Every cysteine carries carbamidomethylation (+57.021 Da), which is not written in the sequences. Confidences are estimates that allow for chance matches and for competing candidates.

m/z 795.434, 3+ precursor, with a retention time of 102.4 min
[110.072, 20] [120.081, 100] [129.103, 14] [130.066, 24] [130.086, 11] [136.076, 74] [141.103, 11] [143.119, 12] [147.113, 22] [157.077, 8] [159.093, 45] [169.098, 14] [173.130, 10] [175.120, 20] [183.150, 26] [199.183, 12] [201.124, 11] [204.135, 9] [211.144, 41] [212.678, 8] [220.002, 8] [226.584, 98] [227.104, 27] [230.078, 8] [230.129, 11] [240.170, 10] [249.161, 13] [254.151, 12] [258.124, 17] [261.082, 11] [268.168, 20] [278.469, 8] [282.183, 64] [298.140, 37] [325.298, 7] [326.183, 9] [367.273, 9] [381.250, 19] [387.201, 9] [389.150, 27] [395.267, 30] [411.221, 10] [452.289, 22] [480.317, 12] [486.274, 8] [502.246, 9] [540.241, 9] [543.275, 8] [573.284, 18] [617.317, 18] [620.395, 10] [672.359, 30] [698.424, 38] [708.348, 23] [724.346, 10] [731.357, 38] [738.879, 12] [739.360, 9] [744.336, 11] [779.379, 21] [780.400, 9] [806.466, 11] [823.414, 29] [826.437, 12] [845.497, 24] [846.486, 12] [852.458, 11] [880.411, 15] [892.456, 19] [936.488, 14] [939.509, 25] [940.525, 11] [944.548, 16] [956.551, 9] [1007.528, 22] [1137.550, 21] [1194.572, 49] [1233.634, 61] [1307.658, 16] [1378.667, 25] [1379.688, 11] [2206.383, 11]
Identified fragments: 147.113 (y1), 823.414 (y7), 936.488 (y8), 1007.528 (y9), 1233.634 (y11), 617.317 (y11 2+), 258.124 (b2), 502.246 (b4), 573.284 (b5), 672.359 (b6), 826.437 (b8), 939.509 (b9), 129.103 (y1-H2O), 130.086 (y1-NH3), 230.129 (a2), 254.151 (VPG internal), 268.168 (AVP internal), 298.140 (PEA internal), 381.250 (LAVP internal), 411.221 (PEAL internal), 480.317 (PGILV internal), 136.076 (imm. Y), 159.093 (imm. W)
Best match: WAMLAVPGILVPEALGYGNWVK [0.99]
Modified residues: none
Formula: C115H174N26O27S
Intensity explained: 32%
Cleavages seen: 11 of 21
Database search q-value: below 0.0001
Protein: Chlorophyll a-b binding protein 6, chloroplastic (LHCA1, Q01667)
Position in protein: 93-114
Organism: Arabidopsis thaliana
Order not shown by the fragments: W1-A2, M3-L4, P7-G8, L10-V11, P12-E13, G16-V21

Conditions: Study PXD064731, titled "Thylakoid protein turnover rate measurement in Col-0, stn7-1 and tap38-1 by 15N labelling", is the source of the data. The sample material stems from Arabidopsis thaliana. Experimental condition: strain: Col-0; genotype: wild type; treatment: 15N metabolic labelling. Digestion: trypsin. Fragmentation by HCD; spectra measured on Orbitrap Exploris 240.